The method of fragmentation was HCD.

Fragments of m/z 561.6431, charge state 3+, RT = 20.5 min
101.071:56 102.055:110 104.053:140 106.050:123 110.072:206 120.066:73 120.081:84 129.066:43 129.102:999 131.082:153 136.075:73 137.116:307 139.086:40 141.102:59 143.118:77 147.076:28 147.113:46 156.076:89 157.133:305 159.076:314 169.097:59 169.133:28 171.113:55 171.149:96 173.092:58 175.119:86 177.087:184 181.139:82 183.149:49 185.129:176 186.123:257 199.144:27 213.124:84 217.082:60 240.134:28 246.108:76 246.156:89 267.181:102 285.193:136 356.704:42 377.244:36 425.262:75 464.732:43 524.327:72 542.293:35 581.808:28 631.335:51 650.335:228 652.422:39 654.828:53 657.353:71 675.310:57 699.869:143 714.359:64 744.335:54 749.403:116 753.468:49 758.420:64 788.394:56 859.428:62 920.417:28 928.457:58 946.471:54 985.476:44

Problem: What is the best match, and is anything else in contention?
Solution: {"GKVVSETNDTKVLRH": "99%"}

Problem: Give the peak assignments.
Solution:
* 102.06 = E immonium
* 110.07 = H immonium
* 156.08 = y1
* 169.10 = b2-NH3
* 186.12 = b2
* 267.18 = b3-H2O
* 285.19 = b3
* 377.24 = y6^2
* 425.26 = y3
* 524.33 = y4
* 542.29 = y9^2
* 650.34 = y11^2
* 652.42 = y5
* 699.87 = y12^2
* 749.40 = y13^2
* 753.47 = y6

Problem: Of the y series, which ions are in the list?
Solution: y1, y3, y4, y5, y6, y9, y11, y12 and y13.

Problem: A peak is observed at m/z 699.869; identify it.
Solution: Ion: y12^2. m/z: 699.869. Corresponds to the last 12 residues (VSETNDTKVLRH), charge 2+.

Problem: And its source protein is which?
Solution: Keratin, type I cytoskeletal 18 (KRT18, P05783), residues 416 to 430.

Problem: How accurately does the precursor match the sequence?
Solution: The calculated m/z equals 561.6443; accordingly, the error equals -2.2 ppm.